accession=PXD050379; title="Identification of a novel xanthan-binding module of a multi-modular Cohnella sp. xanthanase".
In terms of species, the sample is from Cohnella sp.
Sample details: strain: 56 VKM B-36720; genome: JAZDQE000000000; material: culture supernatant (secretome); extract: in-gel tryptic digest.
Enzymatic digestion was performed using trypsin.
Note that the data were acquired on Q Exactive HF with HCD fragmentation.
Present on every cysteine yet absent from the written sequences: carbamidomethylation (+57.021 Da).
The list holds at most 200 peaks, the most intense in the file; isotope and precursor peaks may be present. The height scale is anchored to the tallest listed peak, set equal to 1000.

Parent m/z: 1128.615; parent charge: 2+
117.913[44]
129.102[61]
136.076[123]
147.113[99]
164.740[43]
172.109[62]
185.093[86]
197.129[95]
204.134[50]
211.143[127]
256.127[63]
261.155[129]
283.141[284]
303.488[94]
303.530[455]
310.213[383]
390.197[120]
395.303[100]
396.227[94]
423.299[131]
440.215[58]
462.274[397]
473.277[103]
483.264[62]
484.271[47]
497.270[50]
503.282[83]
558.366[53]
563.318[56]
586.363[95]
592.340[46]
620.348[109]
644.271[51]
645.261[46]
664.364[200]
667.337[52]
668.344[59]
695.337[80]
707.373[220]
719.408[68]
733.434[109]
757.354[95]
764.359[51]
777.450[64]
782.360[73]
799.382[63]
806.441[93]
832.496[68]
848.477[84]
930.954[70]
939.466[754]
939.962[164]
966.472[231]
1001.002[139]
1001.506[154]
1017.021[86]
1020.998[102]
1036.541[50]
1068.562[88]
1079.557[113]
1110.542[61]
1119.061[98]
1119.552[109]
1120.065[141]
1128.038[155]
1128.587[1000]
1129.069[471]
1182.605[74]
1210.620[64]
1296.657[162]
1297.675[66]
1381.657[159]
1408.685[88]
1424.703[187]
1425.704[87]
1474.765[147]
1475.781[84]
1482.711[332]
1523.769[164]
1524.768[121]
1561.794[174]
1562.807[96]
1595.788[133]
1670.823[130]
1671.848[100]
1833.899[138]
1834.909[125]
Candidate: LPVIYFVQNNGYAITTPFAK (prob. 0.99)
Cleavages seen: 15 of 19; Protein: Pyruvate dehydrogenase E1 component subunit alpha (pdhA, A0ABT6TG12); Residues the ladder does not order: L1-P2, G11-Y12, P17-A19
Annotation: 462.27: y4 | 310.21: b3 | 664.36: y6 | 1424.70: y13 | 1523.77: y14 | 1296.66: y12 | 1833.90: y16 | 423.30: b4 | 1670.82: y15 | 211.14: b2 | 1834.91: y16 isotope | 136.08: immonium Y | 1524.77: y14 isotope | 733.43: b6 | 473.28: int PVIY | 395.30: a4 | 147.11: y1 | 586.36: b5 | 1068.56: y10 | 1425.70: y13 isotope | 848.48: y8 | 1182.61: y11 | 832.50: b7 | 719.41: int PVIYFV | 777.45: y7 | 129.10: y1-H2O | 563.32: y5 | 558.37: a5